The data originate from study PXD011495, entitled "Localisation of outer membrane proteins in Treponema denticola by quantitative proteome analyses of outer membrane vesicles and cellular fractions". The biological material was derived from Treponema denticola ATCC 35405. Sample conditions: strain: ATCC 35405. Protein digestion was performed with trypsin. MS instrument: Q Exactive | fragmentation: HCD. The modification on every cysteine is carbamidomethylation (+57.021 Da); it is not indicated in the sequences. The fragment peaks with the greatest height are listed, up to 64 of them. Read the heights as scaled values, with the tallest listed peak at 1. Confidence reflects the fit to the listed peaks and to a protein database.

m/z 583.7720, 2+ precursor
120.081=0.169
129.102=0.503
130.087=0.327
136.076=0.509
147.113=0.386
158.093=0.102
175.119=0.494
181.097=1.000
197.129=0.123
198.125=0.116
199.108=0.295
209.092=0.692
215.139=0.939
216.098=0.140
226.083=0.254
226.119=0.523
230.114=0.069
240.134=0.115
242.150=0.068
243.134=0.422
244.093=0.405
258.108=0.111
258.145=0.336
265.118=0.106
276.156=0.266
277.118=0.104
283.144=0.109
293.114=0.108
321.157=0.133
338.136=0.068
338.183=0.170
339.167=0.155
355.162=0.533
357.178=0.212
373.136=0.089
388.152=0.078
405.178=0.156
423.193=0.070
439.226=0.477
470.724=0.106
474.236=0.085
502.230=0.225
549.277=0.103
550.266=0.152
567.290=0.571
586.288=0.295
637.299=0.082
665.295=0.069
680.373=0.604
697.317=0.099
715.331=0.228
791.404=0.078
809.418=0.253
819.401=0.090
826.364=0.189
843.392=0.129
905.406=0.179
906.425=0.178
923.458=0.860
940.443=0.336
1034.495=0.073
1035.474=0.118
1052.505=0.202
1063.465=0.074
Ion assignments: 120.08: immonium F | 129.10: y1-18 | 130.09: y1-17 | 136.08: immonium Y | 147.11: y1 | 199.11: a2 | 209.09: b2-18 | 258.15: y2-18 | 276.16: y2 | 355.16: PQE internal | 405.18: QEF internal | 470.72: y7^2 | 502.23: PQEF internal | 586.29: y4 | 665.30: PQEFY internal | 697.32: y5-18 | 715.33: y5 | 826.36: y6-17 | 843.39: y6 | 940.44: y7
First choice: EPPQEFYEK 0.99
PTMs: none; Molecular formula: C54H75N11O18; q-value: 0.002; Species: Treponema denticola; Precursor neutral mass: 1165.529 Da; Order taken from the database: E1-P2, F6-Y7